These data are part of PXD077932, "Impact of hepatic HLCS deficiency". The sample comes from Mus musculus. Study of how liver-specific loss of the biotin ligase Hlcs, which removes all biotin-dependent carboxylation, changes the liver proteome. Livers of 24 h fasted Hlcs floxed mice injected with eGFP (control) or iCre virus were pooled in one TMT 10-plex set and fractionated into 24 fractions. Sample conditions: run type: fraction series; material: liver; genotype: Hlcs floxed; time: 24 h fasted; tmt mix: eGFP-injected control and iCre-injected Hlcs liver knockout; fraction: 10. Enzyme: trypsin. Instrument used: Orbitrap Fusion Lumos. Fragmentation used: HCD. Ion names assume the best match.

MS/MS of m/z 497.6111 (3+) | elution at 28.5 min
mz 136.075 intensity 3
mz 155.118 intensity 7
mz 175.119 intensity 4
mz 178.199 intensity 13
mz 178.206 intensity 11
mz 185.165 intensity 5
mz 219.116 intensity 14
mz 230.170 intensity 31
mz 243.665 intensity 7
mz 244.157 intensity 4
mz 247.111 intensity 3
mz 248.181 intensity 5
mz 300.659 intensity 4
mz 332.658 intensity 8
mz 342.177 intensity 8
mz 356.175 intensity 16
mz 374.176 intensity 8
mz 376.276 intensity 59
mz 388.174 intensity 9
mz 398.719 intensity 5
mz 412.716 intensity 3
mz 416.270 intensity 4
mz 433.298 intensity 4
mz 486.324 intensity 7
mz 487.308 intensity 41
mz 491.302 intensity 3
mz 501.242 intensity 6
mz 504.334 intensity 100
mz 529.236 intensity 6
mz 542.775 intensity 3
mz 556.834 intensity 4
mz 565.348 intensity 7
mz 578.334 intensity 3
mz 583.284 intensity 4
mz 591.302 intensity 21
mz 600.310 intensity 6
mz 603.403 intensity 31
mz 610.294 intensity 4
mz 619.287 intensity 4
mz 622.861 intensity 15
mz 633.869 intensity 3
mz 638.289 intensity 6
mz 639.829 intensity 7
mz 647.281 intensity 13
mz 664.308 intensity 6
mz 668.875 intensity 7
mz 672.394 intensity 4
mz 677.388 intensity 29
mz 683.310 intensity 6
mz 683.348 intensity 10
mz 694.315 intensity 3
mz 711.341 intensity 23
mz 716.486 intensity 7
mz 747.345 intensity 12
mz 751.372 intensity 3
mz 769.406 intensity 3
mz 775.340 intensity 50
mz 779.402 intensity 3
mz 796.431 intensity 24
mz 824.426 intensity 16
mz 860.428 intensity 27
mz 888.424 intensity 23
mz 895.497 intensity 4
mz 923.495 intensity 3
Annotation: 219.116 [a2], 230.170 [whole tag], 244.157 [y2-NH3++], 247.111 [b2], 376.276 [y1], 388.174 [b6++], 486.324 [y2-H2O], 487.308 [y2-NH3], 504.334 [y2], 529.236 [int DREQ], 556.834 [y7-NH3++], 565.348 [y7++], 583.284 [b5-CH4SO], 603.403 [y3], 619.287 [a5], 622.861 [y8++], 647.281 [b5], 672.394 [y9++], 711.341 [b6-CH4SO], 716.486 [y4], 747.345 [a6], 775.340 [b6], 824.426 [b7-CH4SO], 860.428 [a7], 888.424 [b7], 923.495 [b8-CH4SO]
Proposed sequence: M(ox)VDREQLVQK(tmt) - 99%
Error: -0.7 ppm
Backbone bonds with an ion: 8 of 9
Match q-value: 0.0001
Taxon: Mus musculus
Precursor neutral mass: 1489.811 Da
Order taken from the database: R4-E5